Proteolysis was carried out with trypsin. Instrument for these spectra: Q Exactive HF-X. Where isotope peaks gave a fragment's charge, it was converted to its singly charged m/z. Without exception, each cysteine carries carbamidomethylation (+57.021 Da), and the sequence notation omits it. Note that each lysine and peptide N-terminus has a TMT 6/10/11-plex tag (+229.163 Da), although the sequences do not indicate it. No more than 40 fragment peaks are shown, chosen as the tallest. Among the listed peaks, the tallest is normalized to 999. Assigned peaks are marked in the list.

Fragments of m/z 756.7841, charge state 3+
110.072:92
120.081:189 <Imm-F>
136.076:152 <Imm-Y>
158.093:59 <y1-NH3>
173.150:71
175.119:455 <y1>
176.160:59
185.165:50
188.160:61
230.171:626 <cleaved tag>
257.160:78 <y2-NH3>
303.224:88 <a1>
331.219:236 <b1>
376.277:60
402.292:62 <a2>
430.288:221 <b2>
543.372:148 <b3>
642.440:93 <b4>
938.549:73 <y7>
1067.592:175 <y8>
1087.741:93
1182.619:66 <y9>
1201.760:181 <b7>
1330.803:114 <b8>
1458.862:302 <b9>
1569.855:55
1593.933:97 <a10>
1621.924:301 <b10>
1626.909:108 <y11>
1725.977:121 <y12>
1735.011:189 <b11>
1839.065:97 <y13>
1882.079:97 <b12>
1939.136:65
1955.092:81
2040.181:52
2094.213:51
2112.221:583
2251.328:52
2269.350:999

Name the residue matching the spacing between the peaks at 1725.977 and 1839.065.
The residue matching the gap of 113.088 is leucine or isoleucine (L/I), residue mass 113.084.

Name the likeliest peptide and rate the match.
TVIVSKDEQYLFLVR
Reliability: firm, 99%

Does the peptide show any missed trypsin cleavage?
Cleavage was missed after K6, for a total of 1.

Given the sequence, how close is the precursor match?
Calc. m/z 756.7838, error +0.4 ppm.

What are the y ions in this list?
y1, y7, y8, y9, y11, y12 and y13.

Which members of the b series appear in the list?
b1, b2, b3, b4, b7, b8, b9, b10, b11 and b12.